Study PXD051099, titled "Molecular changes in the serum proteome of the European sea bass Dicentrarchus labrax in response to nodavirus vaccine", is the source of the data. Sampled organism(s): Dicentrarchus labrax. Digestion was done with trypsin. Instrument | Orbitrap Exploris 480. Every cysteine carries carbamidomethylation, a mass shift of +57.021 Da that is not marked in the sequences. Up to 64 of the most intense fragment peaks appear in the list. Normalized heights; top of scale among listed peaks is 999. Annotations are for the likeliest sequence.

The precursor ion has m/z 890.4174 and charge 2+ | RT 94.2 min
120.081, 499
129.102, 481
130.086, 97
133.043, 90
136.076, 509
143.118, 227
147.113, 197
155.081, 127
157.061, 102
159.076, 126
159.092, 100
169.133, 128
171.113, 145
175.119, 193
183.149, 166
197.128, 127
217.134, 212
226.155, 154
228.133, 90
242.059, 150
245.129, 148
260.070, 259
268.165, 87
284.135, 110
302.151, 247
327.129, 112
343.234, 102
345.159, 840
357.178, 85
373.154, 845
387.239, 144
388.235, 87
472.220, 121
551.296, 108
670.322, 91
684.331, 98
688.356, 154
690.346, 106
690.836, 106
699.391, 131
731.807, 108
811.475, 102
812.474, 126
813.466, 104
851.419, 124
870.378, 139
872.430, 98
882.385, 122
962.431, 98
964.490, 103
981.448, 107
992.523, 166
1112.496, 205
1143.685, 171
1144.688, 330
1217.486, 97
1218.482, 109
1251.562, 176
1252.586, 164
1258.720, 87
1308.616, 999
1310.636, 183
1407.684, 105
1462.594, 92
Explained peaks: 147.11 (y1), 882.39 (y7), 981.45 (y8), 1112.50 (y9), 1308.62 (y11), 1407.68 (y12), 260.07 (b2), 373.15 (b3), 472.22 (b4), 129.10 (y1-H2O), 130.09 (y1-NH3), 242.06 (b2-H2O), 345.16 (a3), 357.18 (int. VEQ), 133.04 (Imm-C(cam)), 136.08 (Imm-Y)
Interpretation: [Acetyl]-CGLVPVMVEQYDEAK [good]
Mods: acetylation on the N-terminus | Elemental formula: C77H122N18O26S2 | Theoretical neutral mass: 1778.8219 Da | Precursor mass error: -0.9 ppm | Intensity explained: 43% | Neutral mass: 1778.820 Da